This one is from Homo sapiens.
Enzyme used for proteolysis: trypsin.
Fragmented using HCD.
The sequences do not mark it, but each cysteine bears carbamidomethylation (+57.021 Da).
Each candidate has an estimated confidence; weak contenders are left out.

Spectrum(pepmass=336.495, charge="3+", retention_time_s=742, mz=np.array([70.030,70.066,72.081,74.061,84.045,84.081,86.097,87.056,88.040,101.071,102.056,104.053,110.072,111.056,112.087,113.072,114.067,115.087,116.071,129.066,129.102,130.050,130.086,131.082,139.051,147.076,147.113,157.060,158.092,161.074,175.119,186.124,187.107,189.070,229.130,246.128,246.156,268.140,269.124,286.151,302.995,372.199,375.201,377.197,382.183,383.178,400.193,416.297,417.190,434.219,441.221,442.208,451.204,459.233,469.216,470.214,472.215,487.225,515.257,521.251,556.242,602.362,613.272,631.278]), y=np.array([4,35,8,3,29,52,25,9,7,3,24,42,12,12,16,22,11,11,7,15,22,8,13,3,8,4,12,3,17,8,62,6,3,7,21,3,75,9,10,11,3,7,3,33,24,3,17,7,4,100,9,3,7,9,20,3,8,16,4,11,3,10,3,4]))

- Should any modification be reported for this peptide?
  None.

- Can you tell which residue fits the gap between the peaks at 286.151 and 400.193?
  The match is asparagine (N): gap 114.042, residue mass 114.043.

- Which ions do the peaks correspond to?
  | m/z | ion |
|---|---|
| 84.05 | immonium E-H2O |
| 87.06 | immonium N |
| 102.06 | a(1) |
| 104.05 | immonium M |
| 112.09 | immonium R-NH3 |
| 158.09 | y(1)-NH3 |
| 161.07 | int GM-CO |
| 175.12 | y(1) |
| 189.07 | int GM |
| 229.13 | y(2)-NH3 |
| 246.16 | y(2) |
| 268.14 | b(2)-H2O |
| 269.12 | b(2)-NH3 |
| 286.15 | b(2) |
| 372.20 | a(3) |
| 377.20 | y(3) |
| 382.18 | b(3)-H2O |
| 400.19 | b(3) |
| 434.22 | y(4) |
| 459.23 | a(4) |
| 469.22 | b(4)-H2O |
| 487.23 | b(4) |
| 521.25 | y(5) |
| 556.24 | b(5)-H2O |
| 613.27 | b(6)-H2O |
| 631.28 | b(6) |

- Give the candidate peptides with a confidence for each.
  ERNSSGMAR
Conf.: secure

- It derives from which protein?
  Protein DEK (DEK, P35659), residues 207 to 215.

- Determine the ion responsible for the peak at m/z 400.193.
  Assignment for m/z 400.193: b(3), i.e. the first 3 residues (ERN), charge 1+.

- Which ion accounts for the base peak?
  The peak at m/z 434.219 is the ion y(4), which here means the last 4 residues (GMAR), charge 1+.

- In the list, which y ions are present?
  y1, y2, y3, y4 and y5.